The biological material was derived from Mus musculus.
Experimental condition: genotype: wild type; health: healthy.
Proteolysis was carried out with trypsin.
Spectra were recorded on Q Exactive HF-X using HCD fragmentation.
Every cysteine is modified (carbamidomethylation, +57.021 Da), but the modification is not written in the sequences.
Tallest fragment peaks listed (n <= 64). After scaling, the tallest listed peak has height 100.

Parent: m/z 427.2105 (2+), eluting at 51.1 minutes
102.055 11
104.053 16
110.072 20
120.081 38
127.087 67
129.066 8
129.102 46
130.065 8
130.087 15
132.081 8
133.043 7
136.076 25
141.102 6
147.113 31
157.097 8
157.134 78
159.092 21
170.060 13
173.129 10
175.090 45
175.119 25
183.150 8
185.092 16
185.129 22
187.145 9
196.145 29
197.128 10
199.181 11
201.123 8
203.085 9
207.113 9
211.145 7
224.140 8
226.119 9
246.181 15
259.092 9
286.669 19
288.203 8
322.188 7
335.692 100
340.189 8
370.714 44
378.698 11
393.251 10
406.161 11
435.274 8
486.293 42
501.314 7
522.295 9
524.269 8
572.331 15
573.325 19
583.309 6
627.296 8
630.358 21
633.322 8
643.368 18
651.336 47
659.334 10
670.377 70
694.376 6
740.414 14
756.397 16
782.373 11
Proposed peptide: AMEEFVK
Match confidence: 99%
Mods: none | Intensity explained: 26% | Bond coverage: 6 of 6 | Source protein: LIM and cysteine-rich domains protein 1 (Lmcd1, Q8VEE1) | Protein's organism: Mus musculus | Order not fixed by the main ion series: none
Fragment annotation: 102.055 imm(E), 104.053 imm(M), 120.081 imm(F), 129.102 y1-18, 130.087 y1-17, 147.113 y1, 175.090 a2, 203.085 b2, 246.181 y2, 393.251 y3, 406.161 int. EEF, 522.295 y4, 633.322 y5-18, 651.336 y5, 782.373 y6